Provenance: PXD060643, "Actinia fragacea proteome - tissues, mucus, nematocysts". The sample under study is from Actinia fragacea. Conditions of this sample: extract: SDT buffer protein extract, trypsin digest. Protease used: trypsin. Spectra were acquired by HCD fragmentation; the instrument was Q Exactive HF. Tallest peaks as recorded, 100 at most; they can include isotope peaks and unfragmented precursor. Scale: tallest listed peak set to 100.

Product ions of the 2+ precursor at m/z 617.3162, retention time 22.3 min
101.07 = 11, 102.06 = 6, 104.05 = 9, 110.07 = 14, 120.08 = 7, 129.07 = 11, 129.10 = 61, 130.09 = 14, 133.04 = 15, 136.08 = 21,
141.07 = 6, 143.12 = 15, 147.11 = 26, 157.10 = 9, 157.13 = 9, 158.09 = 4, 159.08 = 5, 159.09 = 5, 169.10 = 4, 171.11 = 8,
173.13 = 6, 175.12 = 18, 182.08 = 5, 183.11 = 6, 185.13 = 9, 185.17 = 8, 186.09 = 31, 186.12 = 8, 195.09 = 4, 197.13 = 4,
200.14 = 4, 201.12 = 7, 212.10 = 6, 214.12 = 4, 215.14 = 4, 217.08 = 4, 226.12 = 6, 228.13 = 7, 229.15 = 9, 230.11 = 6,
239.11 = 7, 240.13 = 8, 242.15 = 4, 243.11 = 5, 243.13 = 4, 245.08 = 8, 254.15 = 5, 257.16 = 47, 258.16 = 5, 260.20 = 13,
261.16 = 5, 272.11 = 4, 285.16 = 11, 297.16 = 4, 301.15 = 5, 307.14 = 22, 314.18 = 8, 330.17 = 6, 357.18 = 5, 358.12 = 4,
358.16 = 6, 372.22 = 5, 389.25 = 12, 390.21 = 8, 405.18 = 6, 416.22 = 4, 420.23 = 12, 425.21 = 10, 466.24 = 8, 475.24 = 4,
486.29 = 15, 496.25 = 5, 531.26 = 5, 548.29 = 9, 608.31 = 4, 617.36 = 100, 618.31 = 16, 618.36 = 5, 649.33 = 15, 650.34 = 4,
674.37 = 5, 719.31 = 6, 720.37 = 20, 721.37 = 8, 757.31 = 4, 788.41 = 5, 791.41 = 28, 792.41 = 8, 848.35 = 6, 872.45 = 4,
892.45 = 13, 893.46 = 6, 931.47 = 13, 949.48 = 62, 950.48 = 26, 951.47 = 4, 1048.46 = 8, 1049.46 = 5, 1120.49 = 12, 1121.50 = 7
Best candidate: AGGVGTAATQLC[Carbamidomethyl]K, probability 0.99
Formula: C50H88N16O18S
Mass error: -0.4 ppm
Source protein: Synaptic vesicle membrane protein VAT-1 homolog (LOC116295166, A0A6P8I1L8)
Position in protein: 188-200
Observed mass: 1232.618 Da
Specificity: one end was not made by the enzyme
Fragment matches:
101.07  a2
129.07  b2
129.10  y1-H2O
130.09  y1-NH3
133.04  imm(C(cam))
147.11  y1
158.09  a3
186.09  b3
212.10  internal-GTA-H2O
214.12  internal-GGV
230.11  internal-GTA
257.16  a4
258.16  a4 M+1
285.16  b4
301.15  internal-ATQ
307.14  y2
420.23  y3
425.21  b6-H2O
466.24  y9-H2O^2
475.24  y9^2
496.25  b7-H2O
531.26  y4-NH3
548.29  y4
608.31  precursor-H2O^2
649.33  y5
650.34  y5 M+1
720.37  y6
721.37  y6 M+1
791.41  y7
792.41  y7 M+1
892.45  y8
893.46  y8 M+1
931.47  y9-H2O
949.48  y9
950.48  y9 M+1